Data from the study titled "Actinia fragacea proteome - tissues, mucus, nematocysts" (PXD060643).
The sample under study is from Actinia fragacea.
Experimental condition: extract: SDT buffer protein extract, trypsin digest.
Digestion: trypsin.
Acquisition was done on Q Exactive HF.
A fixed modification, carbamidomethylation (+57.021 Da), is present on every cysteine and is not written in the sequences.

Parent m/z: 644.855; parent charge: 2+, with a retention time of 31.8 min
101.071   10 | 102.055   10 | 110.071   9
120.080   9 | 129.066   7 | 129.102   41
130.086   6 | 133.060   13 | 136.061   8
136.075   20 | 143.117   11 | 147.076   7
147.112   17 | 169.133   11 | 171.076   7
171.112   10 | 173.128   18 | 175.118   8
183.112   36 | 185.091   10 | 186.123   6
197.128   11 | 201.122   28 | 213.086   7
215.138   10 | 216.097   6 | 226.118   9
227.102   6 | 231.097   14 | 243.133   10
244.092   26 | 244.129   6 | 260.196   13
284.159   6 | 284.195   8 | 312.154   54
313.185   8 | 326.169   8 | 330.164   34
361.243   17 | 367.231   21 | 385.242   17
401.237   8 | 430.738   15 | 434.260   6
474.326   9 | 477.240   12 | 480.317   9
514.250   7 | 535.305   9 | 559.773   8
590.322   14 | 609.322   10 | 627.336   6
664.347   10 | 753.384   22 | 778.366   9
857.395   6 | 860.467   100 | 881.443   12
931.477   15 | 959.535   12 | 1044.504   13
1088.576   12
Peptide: VTEVPVETSISK, probability 98%
Modifications: none; Formula: C56H97N13O21; Matched intensity: 47%; From protein: Uncharacterized protein LOC116286332 (LOC116286332, A0A6P8H7J3); Neutral mass: 1287.695 Da; Order taken from the database: V1-T2, P5-V6, S9-S11
Fragment ions: {"147.112": "y1 +K", "434.260": "y4 +SIS", "535.305": "y5 +T", "664.347": "y6 +E", "860.467": "y8 +PV", "430.738": "y8²⁺", "959.535": "y9 +V", "1088.576": "y10 +E", "201.122": "b2 +VT", "330.164": "b3 +E", "129.102": "y1-H2O", "130.086": "y1-NH3", "183.112": "b2-H2O", "312.154": "b3-H2O", "173.128": "a2", "326.169": "int EVP", "514.250": "int PVETS", "627.336": "int PVETSI", "102.055": "E immonium"}